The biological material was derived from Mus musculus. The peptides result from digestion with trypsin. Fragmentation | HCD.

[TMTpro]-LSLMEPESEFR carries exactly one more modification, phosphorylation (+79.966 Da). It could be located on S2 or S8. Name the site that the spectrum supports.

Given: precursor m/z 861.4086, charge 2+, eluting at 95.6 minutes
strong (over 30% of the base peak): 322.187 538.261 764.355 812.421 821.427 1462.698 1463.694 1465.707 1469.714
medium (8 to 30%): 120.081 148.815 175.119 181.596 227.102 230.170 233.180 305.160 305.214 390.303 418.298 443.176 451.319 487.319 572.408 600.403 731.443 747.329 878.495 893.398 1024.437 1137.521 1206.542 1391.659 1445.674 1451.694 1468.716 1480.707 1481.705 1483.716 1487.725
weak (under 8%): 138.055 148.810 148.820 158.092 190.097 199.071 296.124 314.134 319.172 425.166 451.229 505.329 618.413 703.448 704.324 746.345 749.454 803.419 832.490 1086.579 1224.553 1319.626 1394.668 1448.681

Looking at y4 at 538.261, y6 at 764.355 and y9 at 1137.521, the match is with S2, not with S8. The modification is placed on S2, which gives [TMTpro]-LS[Phospho]LMEPESEFR.

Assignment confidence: almost certain
Fragment ions: Imm-F at 120.081; y1-17 at 158.092; y1 at 175.119; int EP at 227.102; int PES-18 at 296.124; y2-17 at 305.160; tag ion at 305.214; int PES at 314.134; y2 at 322.187; a1 at 390.303; b1 at 418.298; int EPES at 443.176; y3 at 451.229; b2-98 at 487.319; y4 at 538.261; b3-98 at 600.403; b4-98 at 731.443; y6-18 at 746.345; y6-17 at 747.329; y6 at 764.355; p-98(2+) at 812.421; y7 at 893.398; y8 at 1024.437; b7-98 at 1086.579; y9 at 1137.521; y10-98 at 1206.542